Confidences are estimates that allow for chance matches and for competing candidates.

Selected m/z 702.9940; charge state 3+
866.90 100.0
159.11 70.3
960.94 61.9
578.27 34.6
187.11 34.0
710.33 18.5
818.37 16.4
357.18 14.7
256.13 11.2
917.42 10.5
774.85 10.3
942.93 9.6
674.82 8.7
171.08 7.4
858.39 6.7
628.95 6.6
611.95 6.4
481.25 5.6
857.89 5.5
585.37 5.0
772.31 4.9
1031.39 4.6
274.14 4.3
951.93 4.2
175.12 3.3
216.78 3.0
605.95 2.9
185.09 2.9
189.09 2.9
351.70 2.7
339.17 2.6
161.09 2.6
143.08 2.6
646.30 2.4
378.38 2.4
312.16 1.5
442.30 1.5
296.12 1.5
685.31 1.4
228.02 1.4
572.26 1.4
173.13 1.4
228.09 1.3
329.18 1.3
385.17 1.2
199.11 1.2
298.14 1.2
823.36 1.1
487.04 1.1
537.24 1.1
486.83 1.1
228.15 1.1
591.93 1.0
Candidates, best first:
- SVSTPSEAGSQDSGDGAVGSRR | high
Molecular formula: C81H135N29O37; Monoisotopic mass: 2105.9574 Da; Error: +1.3 ppm; Intensity explained: 81%; Backbone bonds with an ion: 11 of 21; Source protein: Isoform 3 of Cytoplasmic dynein 1 intermediate chain 2 (DYNC1I2, Q13409-7); Location: 104-125; Precursor neutral mass: 2105.960 Da; Residues the ladder does not order: S1-V2, S10-D12, S13-D15, G16-R21
Interpreted peaks: 159.11 is a2; 161.09 is internal ST-CO; 171.08 is internal ST-H2O; 175.12 is y1; 185.09 is internal PS; 187.11 is b2; 189.09 is internal ST; 199.11 is internal TP; 256.13 is b3-H2O; 274.14 is b3; 351.70 is y7(2+); 357.18 is b4-H2O; 385.17 is internal PSEA; 481.25 is y10(2+); 611.95 is y19(3+); 646.30 is y13(2+); 674.82 is y14(2+); 710.33 is y15(2+); 774.85 is y16(2+); 818.37 is y17(2+); 857.89 is y18-H2O(2+); 858.39 is y18-NH3(2+); 866.90 is y18(2+); 917.42 is y19(2+); 951.93 is y20-H2O(2+); 960.94 is y20(2+)

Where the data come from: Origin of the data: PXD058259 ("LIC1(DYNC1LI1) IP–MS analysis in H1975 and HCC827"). Sample species: Homo sapiens. The sample: strain: NCI-H1975; material: cell lysate immunoprecipitate; extract: anti-V5 immunoprecipitation, in-gel digest. For digestion, trypsin was used. Ions fragmented via HCD.